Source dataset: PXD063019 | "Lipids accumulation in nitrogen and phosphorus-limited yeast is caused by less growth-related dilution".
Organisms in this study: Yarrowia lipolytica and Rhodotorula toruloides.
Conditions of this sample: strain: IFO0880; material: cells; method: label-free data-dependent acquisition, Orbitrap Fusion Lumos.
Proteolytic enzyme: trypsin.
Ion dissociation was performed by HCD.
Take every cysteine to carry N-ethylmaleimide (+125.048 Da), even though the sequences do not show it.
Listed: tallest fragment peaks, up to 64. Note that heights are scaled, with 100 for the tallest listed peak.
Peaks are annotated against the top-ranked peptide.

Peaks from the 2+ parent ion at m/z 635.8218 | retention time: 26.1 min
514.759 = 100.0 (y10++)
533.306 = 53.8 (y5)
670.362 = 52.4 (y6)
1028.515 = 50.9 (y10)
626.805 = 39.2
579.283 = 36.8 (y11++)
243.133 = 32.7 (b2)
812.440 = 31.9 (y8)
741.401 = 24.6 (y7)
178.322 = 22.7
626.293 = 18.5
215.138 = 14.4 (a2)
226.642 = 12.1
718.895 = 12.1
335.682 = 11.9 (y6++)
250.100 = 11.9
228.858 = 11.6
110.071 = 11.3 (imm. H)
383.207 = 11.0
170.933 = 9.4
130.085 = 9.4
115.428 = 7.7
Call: IESEAAHGTVTR - 0.99
Modifications: none
Formula: C52H87N17O20
Explained intensity: 72%
Cleavages seen: 6 of 11
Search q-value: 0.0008
Neutral mass: 1269.629 Da
Order not shown by the fragments: S3-E4, G8-R12